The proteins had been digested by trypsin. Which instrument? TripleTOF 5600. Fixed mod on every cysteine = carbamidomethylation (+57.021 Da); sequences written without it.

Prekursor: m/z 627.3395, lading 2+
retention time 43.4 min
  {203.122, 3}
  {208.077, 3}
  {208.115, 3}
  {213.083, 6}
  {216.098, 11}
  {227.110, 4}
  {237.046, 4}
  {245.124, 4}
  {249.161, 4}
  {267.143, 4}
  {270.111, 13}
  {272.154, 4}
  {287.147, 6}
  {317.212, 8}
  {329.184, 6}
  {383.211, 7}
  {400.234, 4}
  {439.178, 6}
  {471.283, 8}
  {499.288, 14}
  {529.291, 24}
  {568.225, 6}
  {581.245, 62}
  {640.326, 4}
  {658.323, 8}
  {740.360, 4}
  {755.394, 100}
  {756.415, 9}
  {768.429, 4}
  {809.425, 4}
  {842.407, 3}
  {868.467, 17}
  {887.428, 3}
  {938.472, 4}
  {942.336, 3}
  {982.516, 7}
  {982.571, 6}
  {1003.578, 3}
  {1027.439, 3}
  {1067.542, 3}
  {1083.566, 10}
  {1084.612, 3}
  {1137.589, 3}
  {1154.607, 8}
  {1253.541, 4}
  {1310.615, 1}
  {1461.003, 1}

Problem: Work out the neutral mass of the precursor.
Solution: By the relation M = (m/z − 1.00728) × 2, M is 1252.664 Da.

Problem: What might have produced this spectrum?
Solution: VATNLPEPDGLK, 0.99

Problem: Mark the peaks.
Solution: 216.098 -> int TN | 317.212 -> y3 | 329.184 -> int TNL | 439.178 -> int PEPD | 499.288 -> b5 | 529.291 -> y5 | 640.326 -> y6-18 | 755.394 -> y7 | 868.467 -> y8 | 982.516 -> y9 | 1083.566 -> y10 | 1137.589 -> y11-17 | 1154.607 -> y11

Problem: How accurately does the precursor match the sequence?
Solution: theoretical_mz=627.3404; error=-1.5 ppm.

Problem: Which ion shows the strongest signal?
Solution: The ion y7 accounts for m/z 755.394: the last 7 residues (PEPDGLK), charge 1+.